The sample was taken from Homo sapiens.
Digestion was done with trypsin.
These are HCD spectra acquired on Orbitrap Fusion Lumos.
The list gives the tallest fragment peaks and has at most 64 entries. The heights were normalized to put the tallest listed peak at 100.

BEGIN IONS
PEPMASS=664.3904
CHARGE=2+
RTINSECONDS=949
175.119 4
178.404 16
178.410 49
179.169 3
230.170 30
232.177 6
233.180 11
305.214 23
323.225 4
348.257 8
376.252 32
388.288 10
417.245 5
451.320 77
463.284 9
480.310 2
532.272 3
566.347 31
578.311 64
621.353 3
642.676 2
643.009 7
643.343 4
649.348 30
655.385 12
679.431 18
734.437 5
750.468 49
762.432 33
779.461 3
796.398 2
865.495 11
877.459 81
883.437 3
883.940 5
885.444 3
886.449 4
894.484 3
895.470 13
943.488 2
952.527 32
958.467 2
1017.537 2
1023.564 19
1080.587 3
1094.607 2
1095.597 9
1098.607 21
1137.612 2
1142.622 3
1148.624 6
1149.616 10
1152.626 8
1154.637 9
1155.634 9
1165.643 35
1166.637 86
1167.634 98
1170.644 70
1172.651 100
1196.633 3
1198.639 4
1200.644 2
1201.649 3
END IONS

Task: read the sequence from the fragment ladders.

Neutral precursor mass: 1326.766 Da, from m/z 664.3904 at charge 2+.

y ladder, read from the C-terminal end, beginning with water plus a proton (19.018):
y1 451.320: +432.302 = K(+304.21)
y2 566.347: +115.027 = D
y3 679.431: +113.084 = L/I
y4 750.468: +71.037 = A
y5 865.495: +115.027 = D
y6 952.527: +87.032 = S
Delta mass, final y ion to intact peptide (MH+): 375.25 = A with the terminal +304.21

b series (read from the N-terminus; start 1.007, a proton):
b1 376.252: +375.245 = A with the terminal +304.21
b2 463.284: +87.032 = S
b3 578.311: +115.027 = D
b4 649.348: +71.037 = A
b5 762.432: +113.084 = L/I
b6 877.459: +115.027 = D
Remainder from the last b ion to MH+ minus water: 432.30 = K(+304.21)

The matched peptide is (+304.21)-ASDALDK(+304.21), calculated mass 1326.764 Da. The mass differences alone cannot distinguish L from I.

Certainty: confident, 99%
Matched peaks:
y1: 451.320
y2: 566.347
y3: 679.431
y4: 750.468
y5: 865.495
y6: 952.527
b1: 376.252
b2: 463.284
b3: 578.311
b4: 649.348
b5: 762.432
b6: 877.459
a1: 348.257
a4: 621.353
a5: 734.437
parent-H2O^2: 655.385
cleaved tag: 305.214